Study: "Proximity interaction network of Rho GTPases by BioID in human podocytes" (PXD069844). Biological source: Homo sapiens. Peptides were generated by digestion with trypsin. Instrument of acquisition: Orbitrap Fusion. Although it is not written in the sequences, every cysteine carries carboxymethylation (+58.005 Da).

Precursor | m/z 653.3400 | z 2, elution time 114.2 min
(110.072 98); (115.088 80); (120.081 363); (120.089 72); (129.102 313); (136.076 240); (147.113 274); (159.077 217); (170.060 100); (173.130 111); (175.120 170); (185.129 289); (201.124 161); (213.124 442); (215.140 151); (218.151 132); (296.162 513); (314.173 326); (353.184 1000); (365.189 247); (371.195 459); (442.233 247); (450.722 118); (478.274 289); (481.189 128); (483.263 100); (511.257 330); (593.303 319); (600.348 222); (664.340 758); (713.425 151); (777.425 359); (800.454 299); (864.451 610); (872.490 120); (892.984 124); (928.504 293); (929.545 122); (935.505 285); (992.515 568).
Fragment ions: {"147.113": "y1 +K", "218.151": "y2 +A", "365.189": "y3 +M[Oxidation]", "478.274": "y4 +I", "593.303": "y5 +D", "664.340": "y6 +A", "777.425": "y7 +L", "864.451": "y8 +S", "935.505": "y9 +A", "992.515": "y10 +G", "213.124": "b2 +[Formyl]-AI", "314.173": "b3 +T", "371.195": "b4 +G", "442.233": "b5 +A", "129.102": "y1-H2O", "201.124": "y2-NH3", "713.425": "y7-CH4SO", "800.454": "y8-CH4SO", "296.162": "b3-H2O", "353.184": "b4-H2O", "511.257": "b6-H2O", "185.129": "a2", "159.077": "int(TG)", "215.140": "int(IT)"}
Possible peptides:
1. [Formyl]-AITGASLADIM[Oxidation]AK (90%)
Mods: formylation on the N-terminus and oxidation on M11
Calculated monoisotopic mass: 1304.6646 Da
Mass error: +0.6 ppm
Share of listed intensity explained: 78%
Bond coverage: 11 of 12
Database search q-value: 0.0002
Neutral mass: 1304.665 Da